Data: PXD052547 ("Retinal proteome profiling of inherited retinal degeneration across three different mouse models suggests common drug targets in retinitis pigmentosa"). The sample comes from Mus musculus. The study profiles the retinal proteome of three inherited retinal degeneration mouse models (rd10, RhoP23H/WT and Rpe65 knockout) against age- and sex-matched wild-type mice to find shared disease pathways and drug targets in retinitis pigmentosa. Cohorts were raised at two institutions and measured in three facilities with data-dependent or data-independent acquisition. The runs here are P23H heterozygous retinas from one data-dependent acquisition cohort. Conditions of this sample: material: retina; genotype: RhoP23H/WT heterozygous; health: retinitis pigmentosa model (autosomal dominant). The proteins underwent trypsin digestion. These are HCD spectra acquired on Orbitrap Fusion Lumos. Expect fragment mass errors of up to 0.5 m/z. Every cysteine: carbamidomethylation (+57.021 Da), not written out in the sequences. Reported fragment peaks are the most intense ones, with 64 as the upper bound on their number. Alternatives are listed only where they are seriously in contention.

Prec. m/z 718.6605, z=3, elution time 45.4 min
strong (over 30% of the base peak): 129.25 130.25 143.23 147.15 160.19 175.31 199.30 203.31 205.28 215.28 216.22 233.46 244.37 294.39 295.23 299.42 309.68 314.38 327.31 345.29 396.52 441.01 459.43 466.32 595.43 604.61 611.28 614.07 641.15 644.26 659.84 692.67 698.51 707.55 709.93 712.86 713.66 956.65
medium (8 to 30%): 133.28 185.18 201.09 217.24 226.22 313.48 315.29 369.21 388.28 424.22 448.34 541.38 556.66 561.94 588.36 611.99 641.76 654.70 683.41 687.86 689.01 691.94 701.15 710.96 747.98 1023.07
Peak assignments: 147.15: y1 +K; 294.39: y2 +F; 466.32: y4 +GN[+0.9840]; 595.43: y5 +E; 692.67: y12(2+); 143.23: b2 +AA; 244.37: b3 +T; 345.29: b4 +T; 459.43: b5 +N; 129.25: y1-H2O; 448.34: y4-H2O; 683.41: y12-H2O(2+); 226.22: b3-H2O; 712.86: parent-H2O(3+)
Potential peptides:
1. AATTNPSQGEDLKMDEGN[+0.9840]FK, probability 95%
PTMs: deamidation on N18 | Elemental formula: C89H140N24O36S | Calculated monoisotopic mass: 2152.9583 Da | Precursor error: +0.6 ppm | Bonds covered: 9 of 19 | Protein: Neural cell adhesion molecule 1 (Ncam1, P13595) | Residues: 1010-1029 | Neutral mass: 2152.960 Da | Residues whose order the peaks leave open: P6-Q8, G9-D15, G17-N18